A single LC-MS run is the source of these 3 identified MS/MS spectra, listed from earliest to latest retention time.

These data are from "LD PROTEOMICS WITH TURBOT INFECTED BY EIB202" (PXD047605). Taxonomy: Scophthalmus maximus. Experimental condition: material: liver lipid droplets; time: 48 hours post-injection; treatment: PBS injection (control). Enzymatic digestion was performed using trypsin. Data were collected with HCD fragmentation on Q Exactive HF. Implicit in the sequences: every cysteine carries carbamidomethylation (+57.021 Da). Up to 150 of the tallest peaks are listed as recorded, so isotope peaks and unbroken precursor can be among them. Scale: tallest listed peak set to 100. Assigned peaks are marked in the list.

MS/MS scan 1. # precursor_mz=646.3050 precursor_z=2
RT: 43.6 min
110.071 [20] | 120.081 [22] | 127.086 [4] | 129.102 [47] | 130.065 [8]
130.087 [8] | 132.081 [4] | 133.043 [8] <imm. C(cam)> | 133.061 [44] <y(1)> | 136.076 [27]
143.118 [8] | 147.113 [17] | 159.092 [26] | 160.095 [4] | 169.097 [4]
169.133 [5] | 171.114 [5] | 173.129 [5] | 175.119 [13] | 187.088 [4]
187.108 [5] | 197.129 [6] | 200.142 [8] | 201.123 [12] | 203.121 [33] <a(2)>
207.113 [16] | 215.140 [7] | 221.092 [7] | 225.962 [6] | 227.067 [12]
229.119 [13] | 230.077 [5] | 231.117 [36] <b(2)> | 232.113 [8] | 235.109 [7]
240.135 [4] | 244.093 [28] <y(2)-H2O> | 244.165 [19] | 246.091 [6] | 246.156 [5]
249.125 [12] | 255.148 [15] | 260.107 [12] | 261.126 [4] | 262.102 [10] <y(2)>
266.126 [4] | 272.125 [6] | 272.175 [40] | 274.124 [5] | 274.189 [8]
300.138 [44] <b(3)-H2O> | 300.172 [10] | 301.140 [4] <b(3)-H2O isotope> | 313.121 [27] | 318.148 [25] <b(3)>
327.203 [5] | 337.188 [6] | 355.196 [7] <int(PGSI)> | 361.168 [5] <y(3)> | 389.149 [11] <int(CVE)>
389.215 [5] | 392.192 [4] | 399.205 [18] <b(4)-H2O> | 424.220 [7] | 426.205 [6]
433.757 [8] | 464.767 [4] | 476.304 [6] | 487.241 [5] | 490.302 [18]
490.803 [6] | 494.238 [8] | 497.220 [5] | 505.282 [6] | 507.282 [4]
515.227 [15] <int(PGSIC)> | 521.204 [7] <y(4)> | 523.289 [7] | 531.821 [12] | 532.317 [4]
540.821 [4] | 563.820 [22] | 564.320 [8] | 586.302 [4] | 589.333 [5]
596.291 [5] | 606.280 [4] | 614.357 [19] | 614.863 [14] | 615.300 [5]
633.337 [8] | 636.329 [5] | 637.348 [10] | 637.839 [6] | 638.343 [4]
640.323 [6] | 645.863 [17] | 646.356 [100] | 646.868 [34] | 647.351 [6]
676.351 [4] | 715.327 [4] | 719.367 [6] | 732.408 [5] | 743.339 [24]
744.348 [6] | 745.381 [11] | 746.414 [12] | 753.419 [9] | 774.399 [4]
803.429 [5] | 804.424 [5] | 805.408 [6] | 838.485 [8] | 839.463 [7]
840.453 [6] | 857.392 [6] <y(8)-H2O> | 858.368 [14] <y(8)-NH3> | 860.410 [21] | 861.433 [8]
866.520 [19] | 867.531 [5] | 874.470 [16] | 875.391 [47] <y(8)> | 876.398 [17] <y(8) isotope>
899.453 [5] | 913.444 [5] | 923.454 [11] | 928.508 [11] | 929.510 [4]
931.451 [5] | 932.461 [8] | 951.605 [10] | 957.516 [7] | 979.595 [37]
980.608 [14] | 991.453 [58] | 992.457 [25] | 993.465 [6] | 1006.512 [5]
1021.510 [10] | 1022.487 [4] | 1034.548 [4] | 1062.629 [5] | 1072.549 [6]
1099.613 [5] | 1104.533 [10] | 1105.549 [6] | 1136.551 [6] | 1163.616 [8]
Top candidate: MVSVPGSICVEN [99%]
Chemical formula: C53H90N14O19S2 | Observed mass: 1290.595 Da

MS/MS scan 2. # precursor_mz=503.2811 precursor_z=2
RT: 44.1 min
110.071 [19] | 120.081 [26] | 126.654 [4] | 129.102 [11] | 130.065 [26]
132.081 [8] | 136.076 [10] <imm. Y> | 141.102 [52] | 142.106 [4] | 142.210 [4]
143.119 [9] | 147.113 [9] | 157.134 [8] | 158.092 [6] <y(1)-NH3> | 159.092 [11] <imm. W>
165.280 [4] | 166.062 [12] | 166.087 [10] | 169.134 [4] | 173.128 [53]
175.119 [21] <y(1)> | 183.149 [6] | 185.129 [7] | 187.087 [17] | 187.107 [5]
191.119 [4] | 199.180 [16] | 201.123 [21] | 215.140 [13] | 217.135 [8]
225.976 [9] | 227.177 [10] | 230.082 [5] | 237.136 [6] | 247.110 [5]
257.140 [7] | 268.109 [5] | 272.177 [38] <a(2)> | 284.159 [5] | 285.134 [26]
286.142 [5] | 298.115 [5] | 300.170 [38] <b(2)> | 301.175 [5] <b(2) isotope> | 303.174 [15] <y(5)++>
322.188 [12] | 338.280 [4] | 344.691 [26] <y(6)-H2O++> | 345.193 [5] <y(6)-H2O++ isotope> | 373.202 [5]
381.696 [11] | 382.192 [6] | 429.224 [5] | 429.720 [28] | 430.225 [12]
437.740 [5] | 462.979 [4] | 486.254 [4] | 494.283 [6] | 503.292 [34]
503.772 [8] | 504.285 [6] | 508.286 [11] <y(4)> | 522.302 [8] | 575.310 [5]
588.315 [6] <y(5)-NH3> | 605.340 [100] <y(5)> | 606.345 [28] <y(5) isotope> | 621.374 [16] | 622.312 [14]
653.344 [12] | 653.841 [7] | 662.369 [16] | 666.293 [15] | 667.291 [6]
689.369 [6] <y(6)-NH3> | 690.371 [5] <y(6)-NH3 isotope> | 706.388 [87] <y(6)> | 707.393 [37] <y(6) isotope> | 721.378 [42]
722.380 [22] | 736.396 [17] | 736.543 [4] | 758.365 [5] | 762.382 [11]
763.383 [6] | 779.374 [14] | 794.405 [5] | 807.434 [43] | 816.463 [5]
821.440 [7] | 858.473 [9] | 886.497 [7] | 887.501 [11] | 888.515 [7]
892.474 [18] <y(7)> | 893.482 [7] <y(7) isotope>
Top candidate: LWTPYGLR [98%]
Chemical formula: C49H72N12O11 | Observed mass: 1004.548 Da

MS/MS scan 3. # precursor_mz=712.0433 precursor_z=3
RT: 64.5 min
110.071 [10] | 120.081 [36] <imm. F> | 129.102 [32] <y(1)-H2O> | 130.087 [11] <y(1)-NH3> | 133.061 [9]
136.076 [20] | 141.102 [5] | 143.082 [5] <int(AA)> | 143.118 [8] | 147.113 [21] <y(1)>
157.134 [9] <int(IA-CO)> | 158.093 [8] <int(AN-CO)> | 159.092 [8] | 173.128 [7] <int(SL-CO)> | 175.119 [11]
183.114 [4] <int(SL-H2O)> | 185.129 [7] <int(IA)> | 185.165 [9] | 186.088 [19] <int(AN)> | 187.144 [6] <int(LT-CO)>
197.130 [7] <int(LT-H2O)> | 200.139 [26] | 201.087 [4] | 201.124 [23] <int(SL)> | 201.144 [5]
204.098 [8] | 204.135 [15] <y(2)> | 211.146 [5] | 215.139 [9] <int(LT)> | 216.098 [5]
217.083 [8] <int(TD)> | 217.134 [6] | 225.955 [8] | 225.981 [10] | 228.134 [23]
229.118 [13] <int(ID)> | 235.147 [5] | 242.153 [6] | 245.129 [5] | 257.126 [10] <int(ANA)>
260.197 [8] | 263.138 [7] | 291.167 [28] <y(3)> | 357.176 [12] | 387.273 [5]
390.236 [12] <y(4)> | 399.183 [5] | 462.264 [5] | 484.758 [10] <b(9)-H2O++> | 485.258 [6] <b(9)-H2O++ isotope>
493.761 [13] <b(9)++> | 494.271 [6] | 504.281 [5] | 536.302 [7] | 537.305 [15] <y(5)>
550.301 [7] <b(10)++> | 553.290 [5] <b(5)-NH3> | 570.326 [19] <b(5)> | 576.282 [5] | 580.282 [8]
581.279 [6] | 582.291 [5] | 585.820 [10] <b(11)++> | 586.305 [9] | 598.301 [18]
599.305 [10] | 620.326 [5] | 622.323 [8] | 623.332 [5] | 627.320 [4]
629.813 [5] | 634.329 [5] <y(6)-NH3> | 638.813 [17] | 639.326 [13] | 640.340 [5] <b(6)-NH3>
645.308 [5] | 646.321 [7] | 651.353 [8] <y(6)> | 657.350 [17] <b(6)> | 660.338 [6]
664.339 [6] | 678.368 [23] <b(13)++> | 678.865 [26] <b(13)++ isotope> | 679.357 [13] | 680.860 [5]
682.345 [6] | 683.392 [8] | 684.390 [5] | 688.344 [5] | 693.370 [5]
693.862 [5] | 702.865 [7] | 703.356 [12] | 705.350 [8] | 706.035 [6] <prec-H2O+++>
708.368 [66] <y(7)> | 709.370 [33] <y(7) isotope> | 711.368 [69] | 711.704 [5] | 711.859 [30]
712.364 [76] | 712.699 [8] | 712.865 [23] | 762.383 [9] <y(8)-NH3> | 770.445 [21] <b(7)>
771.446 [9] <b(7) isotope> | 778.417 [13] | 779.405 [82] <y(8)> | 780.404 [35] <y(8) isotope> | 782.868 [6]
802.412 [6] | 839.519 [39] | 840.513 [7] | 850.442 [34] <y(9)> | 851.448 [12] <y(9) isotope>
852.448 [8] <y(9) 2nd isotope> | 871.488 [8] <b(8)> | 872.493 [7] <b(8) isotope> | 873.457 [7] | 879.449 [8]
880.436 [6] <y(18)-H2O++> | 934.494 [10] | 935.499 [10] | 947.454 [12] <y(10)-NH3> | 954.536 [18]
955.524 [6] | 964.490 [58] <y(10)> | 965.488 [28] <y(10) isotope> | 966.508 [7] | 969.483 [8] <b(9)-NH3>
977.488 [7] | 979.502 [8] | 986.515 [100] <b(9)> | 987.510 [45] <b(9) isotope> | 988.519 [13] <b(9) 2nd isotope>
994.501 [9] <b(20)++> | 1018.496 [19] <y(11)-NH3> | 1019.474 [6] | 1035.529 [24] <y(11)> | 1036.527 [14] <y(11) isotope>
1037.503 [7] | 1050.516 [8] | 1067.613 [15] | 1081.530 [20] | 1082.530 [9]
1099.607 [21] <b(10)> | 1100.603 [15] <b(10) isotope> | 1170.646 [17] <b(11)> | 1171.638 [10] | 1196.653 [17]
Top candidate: KIDNVSLTDIANAAGNFVSGK [99%]
Chemical formula: C92H152N26O32 | Observed mass: 2133.108 Da